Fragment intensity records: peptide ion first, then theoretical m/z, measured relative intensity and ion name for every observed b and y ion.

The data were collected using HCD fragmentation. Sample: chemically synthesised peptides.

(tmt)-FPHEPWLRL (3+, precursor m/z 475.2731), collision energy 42
288.203 | 8 <y2>
306.179 | 7 <b3^2>
342.713 | 1 <y5^2>
370.700 | 2 <b4^2>
377.239 | 100 <b1>
401.287 | 7 <y3>
474.291 | 28 <b2>
587.366 | 10 <y4>
611.350 | 6 <b3>
684.419 | 16 <y5>
813.462 | 1 <y6>

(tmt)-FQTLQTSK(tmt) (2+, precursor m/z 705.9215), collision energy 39
376.276 | 60 <y1>
377.239 | 100 <b1>
463.308 | 68 <y2>
505.297 | 89 <b2>
564.355 | 81 <y3>
606.345 | 83 <b3>
692.414 | 65 <y4>
719.429 | 51 <b4>
805.498 | 37 <y5>
847.488 | 55 <b5>
906.546 | 34 <y6>
948.535 | 20 <b6>
1034.604 | 22 <y7>
1035.567 | 15 <b7>

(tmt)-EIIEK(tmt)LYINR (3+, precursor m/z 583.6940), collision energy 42
175.119 | 100 <y1>
289.162 | 13 <y2>
359.213 | 68 <b1>
402.246 | 10 <y3>
472.297 | 49 <b2>
518.329 | 18 <y6^2>
536.344 | 97 <b5^2>
565.309 | 17 <y4>
582.851 | 12 <y7^2>
585.381 | 26 <b3>
592.886 | 87 <b6^2>
639.393 | 23 <y8^2>
674.418 | 48 <b7^2>
678.393 | 14 <y5>
695.935 | 25 <y9^2>
714.424 | 22 <b4>
730.960 | 10 <b8^2>
787.982 | 28 <b9^2>
1035.651 | 4 <y6>
1164.694 | 6 <y7>
1277.778 | 4 <y8>

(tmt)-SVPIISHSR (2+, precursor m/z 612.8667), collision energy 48
175.119 | 38 <y1>
262.151 | 15 <y2>
317.202 | 100 <b1>
399.210 | 9 <y3>
416.271 | 75 <b2>
486.242 | 9 <y4>
513.323 | 10 <b3>
599.326 | 6 <y5>
626.407 | 44 <b4>
739.492 | 9 <b5>
809.463 | 25 <y7>
826.524 | 6 <b6>
1050.615 | 4 <b8>

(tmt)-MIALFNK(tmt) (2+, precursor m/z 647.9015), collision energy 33
361.211 | 86 <b1>
376.276 | 37 <y1>
474.295 | 87 <b2>
490.319 | 34 <y2>
545.332 | 53 <b3>
637.387 | 49 <y3>
658.416 | 49 <b4>
750.471 | 41 <y4>
805.484 | 44 <b5>
821.508 | 100 <y5>
919.527 | 15 <b6>
934.592 | 41 <y6>

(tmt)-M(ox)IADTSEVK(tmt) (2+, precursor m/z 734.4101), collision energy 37
376.276 | 100 <y1>
377.206 | 41 <b1>
475.344 | 63 <y2>
490.290 | 11 <b2>
561.327 | 6 <b3>
604.387 | 24 <y3>
676.354 | 14 <b4>
691.419 | 48 <y4>
777.401 | 3 <b5>
792.466 | 92 <y5>
864.433 | 2 <b6>
907.493 | 32 <y6>
978.531 | 48 <y7>
993.476 | 7 <b7>
1091.615 | 29 <y8>

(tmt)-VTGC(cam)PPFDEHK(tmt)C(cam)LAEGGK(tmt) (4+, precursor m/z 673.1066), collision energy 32
217.152 | 1 <y2^2>
329.239 | 8 <b1>
376.276 | 5 <y1>
430.286 | 6 <b2>
433.297 | 11 <y2>
486.615 | 17 <y9^3>
487.308 | 13 <b3>
490.319 | 51 <y3>
529.629 | 22 <y10^3>
567.971 | 5 <y11^3>
576.304 | 29 <b11^3>
619.361 | 60 <y4>
629.648 | 49 <b12^3>
647.338 | 100 <b4>
649.345 | 17 <y13^3>
660.889 | 51 <y8^2>
667.343 | 58 <b13^3>
681.696 | 66 <y14^3>
685.324 | 14 <b10^2>
690.398 | 53 <y5>
691.022 | 46 <b14^3>
729.419 | 26 <y9^2>
734.036 | 31 <b15^3>
735.040 | 10 <y15^3>
744.391 | 1 <b5>
753.043 | 4 <b16^3>
754.047 | 2 <y16^3>
772.050 | 1 <b17^3>
787.729 | 3 <y17^3>
793.940 | 12 <y10^2>
803.482 | 10 <y6>
851.453 | 26 <y11^2>
863.953 | 2 <b11^2>
924.988 | 13 <y12^2>
943.968 | 1 <b12^2>
963.513 | 10 <y7>
973.514 | 20 <y13^2>
988.512 | 3 <b7>
1022.040 | 6 <y14^2>
1103.539 | 14 <b8>
1232.582 | 7 <b9>

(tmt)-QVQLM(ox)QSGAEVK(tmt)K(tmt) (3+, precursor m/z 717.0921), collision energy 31
358.229 | 100 <b1>
376.276 | 50 <y1>
416.805 | 100 <y3^2>
457.297 | 50 <b2>
585.356 | 50 <b3>
896.524 | 50 <y12^2>